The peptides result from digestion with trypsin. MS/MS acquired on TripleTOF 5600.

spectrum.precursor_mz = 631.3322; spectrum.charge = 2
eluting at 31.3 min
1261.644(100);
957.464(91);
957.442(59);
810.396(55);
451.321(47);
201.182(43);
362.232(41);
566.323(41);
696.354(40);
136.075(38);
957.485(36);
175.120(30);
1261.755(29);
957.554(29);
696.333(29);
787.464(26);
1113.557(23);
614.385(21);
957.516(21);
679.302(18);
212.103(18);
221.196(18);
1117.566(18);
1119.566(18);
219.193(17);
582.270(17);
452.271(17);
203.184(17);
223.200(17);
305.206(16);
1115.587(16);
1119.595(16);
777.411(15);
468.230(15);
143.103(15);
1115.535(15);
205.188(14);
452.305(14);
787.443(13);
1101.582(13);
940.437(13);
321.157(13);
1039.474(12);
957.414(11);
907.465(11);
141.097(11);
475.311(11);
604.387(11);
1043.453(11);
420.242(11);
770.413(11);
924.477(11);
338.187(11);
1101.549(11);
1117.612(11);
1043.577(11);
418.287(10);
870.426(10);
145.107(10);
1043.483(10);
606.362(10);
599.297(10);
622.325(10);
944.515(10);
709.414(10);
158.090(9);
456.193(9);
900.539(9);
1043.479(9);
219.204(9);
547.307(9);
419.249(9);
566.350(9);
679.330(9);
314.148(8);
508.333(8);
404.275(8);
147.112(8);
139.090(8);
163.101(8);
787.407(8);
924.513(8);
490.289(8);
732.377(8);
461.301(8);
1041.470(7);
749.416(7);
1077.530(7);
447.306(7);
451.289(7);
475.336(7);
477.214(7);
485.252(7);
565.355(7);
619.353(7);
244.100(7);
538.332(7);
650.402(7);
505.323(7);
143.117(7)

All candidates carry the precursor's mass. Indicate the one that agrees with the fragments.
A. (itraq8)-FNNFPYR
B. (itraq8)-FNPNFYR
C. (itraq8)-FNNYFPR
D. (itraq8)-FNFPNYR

B

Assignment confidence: secure, 99%
Annotated peaks:
810.396 → y6
566.323 → b2
696.354 → y5
136.075 → imm Y
175.120 → y1
582.270 → y4-NH3
777.411 → b4
468.230 → y3-NH3
321.157 → y2-NH3
907.465 → b5-NH3
924.477 → b5
338.187 → y2
599.297 → y4
622.325 → precursor-H2O++
158.090 → y1-NH3
679.330 → y5-NH3
485.252 → y3
538.332 → a2